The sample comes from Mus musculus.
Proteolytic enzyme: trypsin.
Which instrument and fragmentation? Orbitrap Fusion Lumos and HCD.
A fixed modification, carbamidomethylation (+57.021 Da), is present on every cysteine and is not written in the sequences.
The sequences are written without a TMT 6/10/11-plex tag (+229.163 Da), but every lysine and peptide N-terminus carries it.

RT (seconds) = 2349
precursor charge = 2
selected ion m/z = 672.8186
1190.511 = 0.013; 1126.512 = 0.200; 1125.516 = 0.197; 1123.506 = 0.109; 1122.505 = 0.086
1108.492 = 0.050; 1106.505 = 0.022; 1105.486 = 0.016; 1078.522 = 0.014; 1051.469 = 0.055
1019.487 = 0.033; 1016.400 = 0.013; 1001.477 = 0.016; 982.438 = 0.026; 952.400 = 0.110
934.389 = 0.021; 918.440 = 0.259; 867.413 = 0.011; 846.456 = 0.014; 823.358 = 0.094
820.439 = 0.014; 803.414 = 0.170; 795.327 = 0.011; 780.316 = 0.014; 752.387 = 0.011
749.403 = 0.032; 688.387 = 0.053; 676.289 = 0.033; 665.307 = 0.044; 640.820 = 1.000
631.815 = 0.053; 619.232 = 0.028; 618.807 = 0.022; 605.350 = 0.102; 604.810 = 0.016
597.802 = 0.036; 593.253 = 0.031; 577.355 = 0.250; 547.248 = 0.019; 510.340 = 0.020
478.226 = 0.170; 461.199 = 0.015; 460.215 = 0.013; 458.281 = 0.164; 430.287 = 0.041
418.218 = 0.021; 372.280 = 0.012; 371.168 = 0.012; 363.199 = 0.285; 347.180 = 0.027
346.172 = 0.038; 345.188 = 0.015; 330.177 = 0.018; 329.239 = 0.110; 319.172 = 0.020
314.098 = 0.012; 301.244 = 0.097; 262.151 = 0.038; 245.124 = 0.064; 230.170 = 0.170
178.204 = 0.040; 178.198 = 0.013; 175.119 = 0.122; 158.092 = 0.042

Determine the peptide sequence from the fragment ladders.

The precursor ion (m/z 672.8186, charge 2+) has a neutral mass of 1343.623 Da.

y series, C-terminal end first, starting from the mass of water plus a proton (19.018):
y1 175.119: +156.101 = R
y2 262.151: +87.032 = S
y3 363.199: +101.048 = T
y4 478.226: +115.027 = D
y5 593.253: +115.027 = D
y(n) 1016.400: +423.147 = a gap, left open
Taking the last y ion from MH+ leaves 328.23 = V with the terminal +229.16

The b ladder begins at 1.007 (a proton) and is read from the N-terminus:
b1 329.239: +328.232 = V with the terminal +229.16
b2 458.281: +129.042 = E
b3 605.350: +147.069 = F
b4 752.387: +147.037 = M(+15.99)
b5 867.413: +115.026 = D
b6 982.438: +115.025 = D
From the last b ion up to MH+ less water: 344.18 = a gap, left open

Match = VEFM(ox)DDTSR, mass (calc.) = 1343.623 Da.

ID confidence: 0.99
Identified fragments:
640.820	prec-CH4SO 2+
363.199	y3
918.440	b6-CH4SO
577.355	a3
478.226	y4
230.170	whole tag
803.414	b5-CH4SO
458.281	b2
175.119	y1
329.239	b1
952.400	y8-CH4SO
605.350	b3
301.244	a1
823.358	y7-CH4SO
245.124	y2-NH3
688.387	b4-CH4SO
158.092	y1-NH3
430.287	a2
346.172	y3-NH3
262.151	y2
676.289	y6-CH4SO
1019.487	b7-CH4SO
593.253	y5
982.438	b6
345.188	y3-H2O
461.199	y4-NH3
1016.400	y8
460.215	y4-H2O
867.413	b5
752.387	b4